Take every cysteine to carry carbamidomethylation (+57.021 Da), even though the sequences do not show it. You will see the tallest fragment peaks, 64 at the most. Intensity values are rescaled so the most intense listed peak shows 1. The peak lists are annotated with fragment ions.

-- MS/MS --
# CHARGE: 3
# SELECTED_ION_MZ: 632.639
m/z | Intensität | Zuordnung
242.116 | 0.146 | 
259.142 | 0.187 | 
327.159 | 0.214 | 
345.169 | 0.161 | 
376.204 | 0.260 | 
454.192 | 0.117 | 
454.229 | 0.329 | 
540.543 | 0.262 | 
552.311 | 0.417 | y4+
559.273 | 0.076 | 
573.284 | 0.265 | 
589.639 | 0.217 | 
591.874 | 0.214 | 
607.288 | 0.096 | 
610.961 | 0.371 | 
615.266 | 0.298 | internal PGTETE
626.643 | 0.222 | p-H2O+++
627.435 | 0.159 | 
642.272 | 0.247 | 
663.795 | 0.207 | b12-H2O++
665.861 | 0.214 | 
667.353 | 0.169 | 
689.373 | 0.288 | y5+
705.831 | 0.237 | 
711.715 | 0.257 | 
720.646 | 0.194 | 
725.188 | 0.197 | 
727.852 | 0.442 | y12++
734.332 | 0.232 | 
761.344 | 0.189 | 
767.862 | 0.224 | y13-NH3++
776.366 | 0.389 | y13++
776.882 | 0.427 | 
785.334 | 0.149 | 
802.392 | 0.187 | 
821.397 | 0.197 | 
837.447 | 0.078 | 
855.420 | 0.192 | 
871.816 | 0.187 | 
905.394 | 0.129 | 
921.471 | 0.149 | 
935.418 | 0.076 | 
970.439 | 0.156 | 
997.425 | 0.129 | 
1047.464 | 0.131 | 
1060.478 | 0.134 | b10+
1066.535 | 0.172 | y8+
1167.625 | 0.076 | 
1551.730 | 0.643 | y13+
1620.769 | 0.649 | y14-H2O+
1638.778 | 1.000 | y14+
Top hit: EKSPGTETETFHTIYR
Chance of being right: 90%
Mods: none; Elemental formula: C83H126N22O29; Calculated mass: 1894.9061 Da; Cleavages seen: 7 of 15; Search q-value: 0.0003; Protein: Transmembrane protein 186 (Tmem186, Q9CR76); Organism: Mus musculus

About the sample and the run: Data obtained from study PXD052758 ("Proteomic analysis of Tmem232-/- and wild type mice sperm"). The sample derives from Mus musculus. Conditions of this sample: material: sperm from caudal epididymis; time: 8 weeks old; multiplexed genotypes: Tmem232 knockout and wild type. The sample was digested using trypsin. Recorded on timsTOF Pro. The peak lists were processed by MaxQuant, which moves fragments of known charge to their 1+ m/z.